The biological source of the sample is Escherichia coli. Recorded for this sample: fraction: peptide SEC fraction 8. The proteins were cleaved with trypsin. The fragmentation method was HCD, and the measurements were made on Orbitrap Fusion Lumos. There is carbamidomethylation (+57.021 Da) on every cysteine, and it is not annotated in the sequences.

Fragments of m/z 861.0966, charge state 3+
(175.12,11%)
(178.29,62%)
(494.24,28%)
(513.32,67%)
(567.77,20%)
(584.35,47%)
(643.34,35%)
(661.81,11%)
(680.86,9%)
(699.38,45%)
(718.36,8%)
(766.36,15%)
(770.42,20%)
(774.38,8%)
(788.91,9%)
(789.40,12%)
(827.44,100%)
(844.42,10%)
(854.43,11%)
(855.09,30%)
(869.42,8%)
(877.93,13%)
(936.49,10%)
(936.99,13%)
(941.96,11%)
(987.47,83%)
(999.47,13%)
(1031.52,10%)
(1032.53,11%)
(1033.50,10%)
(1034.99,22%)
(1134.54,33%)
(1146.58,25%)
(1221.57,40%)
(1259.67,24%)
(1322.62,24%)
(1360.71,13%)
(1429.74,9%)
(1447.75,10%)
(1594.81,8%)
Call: DKYLNNIN(+0.98)GLLTSFCGADAPQLR (prob. 70%) or DKYLNN(+0.98)INGLLTSFCGADAPQLR (prob. 10%) or DKYLN(+0.98)NINGLLTSFCGADAPQLR (prob. 10%)
Too few site-determining ions to place the modification firmly.
Source protein: Chromosomal replication initiator protein DnaA (dnaA, Q8XBZ3); Position in protein: 53-75; Species: Escherichia coli
What each peak is (first sequence):
175.12	y_1
494.24	y_9^2
513.32	y_4
567.77	y_10^2
584.35	y_5
661.81	y_12^2
680.86	b_12^2
699.38	y_6
718.36	y_13^2
770.42	y_7
788.91	b_14-18^2
789.40	b_14-17^2
827.44	y_8
844.42	b_7-17
855.09	p-18^3
869.42	b_15-17^2
877.93	b_15^2
941.96	b_17^2
987.47	y_9
999.47	b_18^2
1033.50	b_9
1034.99	b_19^2
1134.54	y_10
1146.58	b_10
1221.57	y_11
1259.67	b_11
1322.62	y_12
1360.71	b_12
1429.74	b_13-18
1447.75	b_13
1594.81	b_14